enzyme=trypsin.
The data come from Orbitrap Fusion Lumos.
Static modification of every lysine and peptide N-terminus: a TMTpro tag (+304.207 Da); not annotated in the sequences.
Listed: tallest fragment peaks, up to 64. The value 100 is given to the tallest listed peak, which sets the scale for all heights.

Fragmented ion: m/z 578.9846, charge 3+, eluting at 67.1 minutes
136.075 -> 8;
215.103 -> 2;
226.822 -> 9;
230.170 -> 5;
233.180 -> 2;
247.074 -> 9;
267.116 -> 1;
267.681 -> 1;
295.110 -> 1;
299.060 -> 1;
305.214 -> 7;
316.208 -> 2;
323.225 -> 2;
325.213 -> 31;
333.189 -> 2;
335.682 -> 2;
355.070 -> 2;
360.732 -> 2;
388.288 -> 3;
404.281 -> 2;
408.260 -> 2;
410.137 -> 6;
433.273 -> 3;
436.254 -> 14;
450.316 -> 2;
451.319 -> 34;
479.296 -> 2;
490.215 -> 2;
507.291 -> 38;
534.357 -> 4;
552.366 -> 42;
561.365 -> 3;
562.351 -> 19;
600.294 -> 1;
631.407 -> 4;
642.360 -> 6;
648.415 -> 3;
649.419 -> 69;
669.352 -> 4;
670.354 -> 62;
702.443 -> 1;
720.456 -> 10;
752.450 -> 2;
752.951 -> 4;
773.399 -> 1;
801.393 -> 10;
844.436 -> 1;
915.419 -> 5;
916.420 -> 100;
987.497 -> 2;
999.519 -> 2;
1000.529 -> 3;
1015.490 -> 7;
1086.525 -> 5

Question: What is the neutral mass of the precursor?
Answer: 1733.932 Da, i.e. (m/z − 1.00728) × 3.

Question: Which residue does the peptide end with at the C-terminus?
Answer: K = lysine.

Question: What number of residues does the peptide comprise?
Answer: 10 residues long.

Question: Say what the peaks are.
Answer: b5 at 916.420, y3 at 649.419, b3 at 670.354, y2 at 552.366, b2 at 507.291, y1 at 451.319, y3^2+ at 325.213, b1 at 436.254, b4 at 801.393, y4 at 720.456, int(MD) at 247.074, imm. Y at 136.075, b6 at 1015.490, whole tag at 305.214, int(YMD) at 410.137, a3 at 642.360, b7 at 1086.525, y2-18 at 534.357, y3-18 at 631.407, a2 at 479.296, a6 at 987.497, a1 at 408.260, y3-18^2+ at 316.208, int(DV) at 215.103, y4^2+ at 360.732, y2-18^2+ at 267.681, int(YM-28) at 267.116, a4 at 773.399, y4-18 at 702.443, int(YM) at 295.110

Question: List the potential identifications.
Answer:
1. MAYMDVAPTK (confidence 99%)

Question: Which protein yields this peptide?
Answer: Probable hydrolytic enzyme (Bd0873, Q6MPI1), residues 60 to 69.

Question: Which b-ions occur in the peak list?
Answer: b1, b2, b3, b4, b5, b6 and b7.

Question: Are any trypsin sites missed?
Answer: The peptide contains none.

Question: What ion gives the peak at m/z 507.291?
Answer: Ion: b2. m/z: 507.291. Corresponds to the first 2 residues (MA), charge 1+.